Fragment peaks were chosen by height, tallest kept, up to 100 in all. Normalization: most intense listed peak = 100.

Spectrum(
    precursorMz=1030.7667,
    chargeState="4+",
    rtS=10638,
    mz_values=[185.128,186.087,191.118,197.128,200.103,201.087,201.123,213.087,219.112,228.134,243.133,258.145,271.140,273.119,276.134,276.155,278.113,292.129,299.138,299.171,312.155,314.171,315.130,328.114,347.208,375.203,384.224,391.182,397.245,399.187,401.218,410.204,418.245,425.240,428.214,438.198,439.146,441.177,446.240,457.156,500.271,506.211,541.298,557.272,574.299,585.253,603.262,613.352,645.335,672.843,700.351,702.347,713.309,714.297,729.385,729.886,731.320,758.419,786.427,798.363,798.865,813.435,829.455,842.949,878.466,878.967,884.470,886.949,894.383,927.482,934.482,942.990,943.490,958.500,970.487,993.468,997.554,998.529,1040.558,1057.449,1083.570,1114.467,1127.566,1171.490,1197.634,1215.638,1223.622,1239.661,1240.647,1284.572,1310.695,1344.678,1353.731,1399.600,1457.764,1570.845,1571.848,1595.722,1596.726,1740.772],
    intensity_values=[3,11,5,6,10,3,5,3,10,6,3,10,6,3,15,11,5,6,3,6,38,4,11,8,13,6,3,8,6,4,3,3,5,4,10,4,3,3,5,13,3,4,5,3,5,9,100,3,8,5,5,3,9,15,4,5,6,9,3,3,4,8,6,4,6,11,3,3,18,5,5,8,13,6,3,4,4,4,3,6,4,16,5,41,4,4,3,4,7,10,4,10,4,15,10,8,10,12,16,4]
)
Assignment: FAGVAQALAEKEELINAELIAAQGSPVDIGGYYQPDDEK
Certainty: 99%
Also possible: none in contention
Chemical formula: C183H283N45O63; Monoisotopic mass: 4119.0324 Da; Intensity explained: 86%; Cleavages seen: 28 of 38; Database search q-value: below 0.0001; Protein match: Isocitrate dehydrogenase [NADP] (icd, Q8KFH5); Location: 685-723; Protein's organism: Chlorobaculum tepidum
Interpreted peaks: 185.13 internal AL, 186.09 internal NA, 191.12 a2+, 197.13 internal PV, 200.10 internal AQ, 201.09 internal AE, 213.09 internal PD, 219.11 b2+, 228.13 internal IN, 243.13 internal EL, 258.15 y2-H2O+, 271.14 internal AQA, 273.12 internal QGS, 276.13 b3+, 276.16 y2+, 278.11 internal GGY, 292.13 internal YQ, 299.17 internal VAQ, 312.16 internal PVD, 314.17 internal LAE, 315.13 internal NAE, 328.11 internal PDD, 347.21 a4+, 375.20 b4+, 384.22 internal AQAL, 391.18 y3+, 399.19 internal SPVD, 418.25 a5+, 425.24 internal PVDI, 428.21 internal INAE, 441.18 internal GGYY, 446.24 b5+, 457.16 internal PDDE, 500.27 internal KEEL, 506.21 y4+, 557.27 b6-NH3+, 574.30 b6+, 585.25 y5-H2O+, 603.26 y5+, 645.34 b7+, 672.84 b13++, 713.31 y6-H2O+, 714.30 y6-NH3+, 729.39 b14++, 729.89 b14++ isotope, 731.32 y6+, 758.42 b8+, 798.36 y14++, 798.87 y14++ isotope, 829.46 b9+, 842.95 b16++, 878.47 b17++, 878.97 b17++ isotope, 894.38 y7+, 934.48 b18-NH3++, 942.99 b18++, 943.49 b18++ isotope, 958.50 b10+, 1057.45 y8+, 1114.47 y9+, 1171.49 y10+, 1197.63 b12-H2O+, 1215.64 b12+, 1284.57 y11+, 1344.68 b13+, 1399.60 y12+, 1457.76 b14+, 1570.85 b15+, 1571.85 b15+ isotope, 1595.72 y14+, 1596.73 y14+ isotope

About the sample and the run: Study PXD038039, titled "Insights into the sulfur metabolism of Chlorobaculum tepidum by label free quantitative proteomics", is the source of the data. The sample originates from Chlorobaculum tepidum TLS. Recorded for this sample: material: whole cell lysate; time: 20 hours post incubation. Proteolysis: trypsin. For these spectra the fragmentation method was HCD.